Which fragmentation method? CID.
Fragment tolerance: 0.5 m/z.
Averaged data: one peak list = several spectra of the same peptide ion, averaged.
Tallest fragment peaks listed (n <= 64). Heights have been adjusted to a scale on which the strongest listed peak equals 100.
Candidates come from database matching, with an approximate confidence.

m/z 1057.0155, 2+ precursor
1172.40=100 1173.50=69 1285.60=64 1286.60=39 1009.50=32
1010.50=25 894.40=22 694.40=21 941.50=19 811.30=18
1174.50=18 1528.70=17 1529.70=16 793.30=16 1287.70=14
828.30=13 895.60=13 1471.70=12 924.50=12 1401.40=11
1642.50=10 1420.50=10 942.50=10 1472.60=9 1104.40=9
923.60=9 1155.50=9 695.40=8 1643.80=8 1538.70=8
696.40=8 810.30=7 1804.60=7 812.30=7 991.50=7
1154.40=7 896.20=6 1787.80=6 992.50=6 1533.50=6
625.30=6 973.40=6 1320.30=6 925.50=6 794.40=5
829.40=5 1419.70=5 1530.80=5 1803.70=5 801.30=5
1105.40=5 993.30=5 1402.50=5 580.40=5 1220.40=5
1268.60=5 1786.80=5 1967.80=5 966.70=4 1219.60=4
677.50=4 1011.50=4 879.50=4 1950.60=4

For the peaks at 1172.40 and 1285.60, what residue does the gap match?
The distance between the peaks is 113.20, which fits the residue mass of leucine or isoleucine (L/I), 113.08.

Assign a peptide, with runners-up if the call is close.
IDELNGWIYDTVNNGVYK
Probability correct: 0.99

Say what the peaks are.
580.40	y5+
625.30	b6-NH3+
694.40	y6+
695.40	y6+ isotope
793.30	y7+
794.40	y7+ isotope
810.30	b7-H2O+
811.30	b7-NH3+
812.30	b7-NH3+ isotope
828.30	b7+
829.40	b7+ isotope
894.40	y8+
895.60	y8+ isotope
923.60	b8-H2O+
924.50	b8-NH3+
925.50	b8-NH3+ isotope
941.50	b8+
942.50	b8+ isotope
1009.50	y9+
1010.50	y9+ isotope
1104.40	b9+
1105.40	b9+ isotope
1154.40	y10-H2O+
1155.50	y10-NH3+
1172.40	y10+
1173.50	y10+ isotope
1219.60	b10+
1268.60	y11-NH3+
1285.60	y11+
1286.60	y11+ isotope
1419.70	b12+
1471.70	y12+
1472.60	y12+ isotope
1528.70	y13+
1529.70	y13+ isotope
1533.50	b13+
1642.50	y14+
1786.80	b16-NH3+
1787.80	b16-NH3+ isotope
1803.70	b16+
1804.60	b16+ isotope

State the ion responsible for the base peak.
What appears at m/z 1172.40 is y10+, namely the last 10 residues (YDTVNNGVYK), charge 1+.

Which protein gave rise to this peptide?
Glutathionyl-hydroquinone reductase YqjG (yqjG, P42620), residues 179 to 196.

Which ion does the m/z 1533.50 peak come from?
The peak at m/z 1533.50 is assigned to b13+, which represents the first 13 residues (IDELNGWIYDTVN), charge 1+.

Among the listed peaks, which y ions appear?
y5, y6, y7, y8, y9, y10, y11, y12, y13 and y14.